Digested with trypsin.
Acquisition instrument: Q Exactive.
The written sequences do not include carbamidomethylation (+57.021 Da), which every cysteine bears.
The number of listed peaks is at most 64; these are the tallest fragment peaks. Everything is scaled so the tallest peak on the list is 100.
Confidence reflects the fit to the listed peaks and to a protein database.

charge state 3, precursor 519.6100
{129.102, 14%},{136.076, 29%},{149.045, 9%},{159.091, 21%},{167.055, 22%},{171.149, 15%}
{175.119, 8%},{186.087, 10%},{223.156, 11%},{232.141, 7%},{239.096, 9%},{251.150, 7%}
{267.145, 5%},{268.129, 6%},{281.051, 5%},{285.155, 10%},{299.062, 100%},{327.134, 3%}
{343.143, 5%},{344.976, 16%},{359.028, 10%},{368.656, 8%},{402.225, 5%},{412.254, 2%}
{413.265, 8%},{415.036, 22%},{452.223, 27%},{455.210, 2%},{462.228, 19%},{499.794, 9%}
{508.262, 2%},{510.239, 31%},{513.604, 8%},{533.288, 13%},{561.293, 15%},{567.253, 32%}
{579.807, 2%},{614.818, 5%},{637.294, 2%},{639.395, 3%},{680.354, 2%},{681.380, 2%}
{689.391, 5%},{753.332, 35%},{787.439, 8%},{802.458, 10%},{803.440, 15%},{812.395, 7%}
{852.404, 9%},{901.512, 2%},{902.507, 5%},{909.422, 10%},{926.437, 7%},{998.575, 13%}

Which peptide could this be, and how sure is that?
{"QSLYYVNKVTEGR": "99%"}

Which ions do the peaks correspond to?
175.119 y1; 232.141 y2; 462.228 y4; 561.293 y5; 689.391 y6; 803.440 y7; 402.225 y7++; 902.507 y8; 533.288 y9++; 614.818 y10++; 637.294 b5-H2O; 513.604 p-H2O+++; 136.076 Y immonium
Looks chimeric with: QGVWDYNR, charge 2, m/z 519.24; its peaks: 186.087 b2; 285.155 b3; 452.223 y3; 567.253 y4; 753.332 y5; 852.404 y6; 909.422 y7